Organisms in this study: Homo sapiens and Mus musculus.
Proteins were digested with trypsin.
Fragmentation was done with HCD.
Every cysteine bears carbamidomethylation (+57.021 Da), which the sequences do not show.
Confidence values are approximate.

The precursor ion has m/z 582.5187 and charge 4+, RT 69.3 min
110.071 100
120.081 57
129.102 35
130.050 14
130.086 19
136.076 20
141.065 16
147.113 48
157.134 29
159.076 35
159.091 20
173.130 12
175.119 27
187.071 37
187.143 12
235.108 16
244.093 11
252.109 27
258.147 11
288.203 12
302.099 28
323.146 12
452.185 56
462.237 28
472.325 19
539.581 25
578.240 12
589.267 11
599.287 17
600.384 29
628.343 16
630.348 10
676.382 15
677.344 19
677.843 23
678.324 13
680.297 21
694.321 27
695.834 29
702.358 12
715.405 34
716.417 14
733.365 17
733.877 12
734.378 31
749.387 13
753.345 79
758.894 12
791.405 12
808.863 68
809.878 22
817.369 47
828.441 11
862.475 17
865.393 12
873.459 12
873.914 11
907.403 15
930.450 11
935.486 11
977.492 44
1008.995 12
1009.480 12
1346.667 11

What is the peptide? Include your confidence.
HNAEELQDFMRDLEHWEK
Confidence in the match: 99%

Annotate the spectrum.
imm H = 110.07; y11(2+) = 753.35; y12-NH3(2+) = 808.86; imm F = 120.08; b4 = 452.19; y1 = 147.11; y12(2+) = 817.37; y1-H2O = 129.10; y10(2+) = 695.83; y3 = 462.24; b2 = 252.11; b6 = 694.32; imm W = 159.09; y1-NH3 = 130.09; y4 = 599.29; y13-NH3(2+) = 865.39; b3 = 323.15; QD internal = 244.09; y2-H2O = 258.15; y13(2+) = 873.91

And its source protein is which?
RNA polymerase II-associated protein 3 (Rpap3, Q9D706, Mus musculus), residues 16 to 33.

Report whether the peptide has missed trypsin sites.
The missed-cleavage count is 1, with no cut after R11.

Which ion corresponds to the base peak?
m/z 110.071 is identified as imm H, representing the immonium ion of histidine.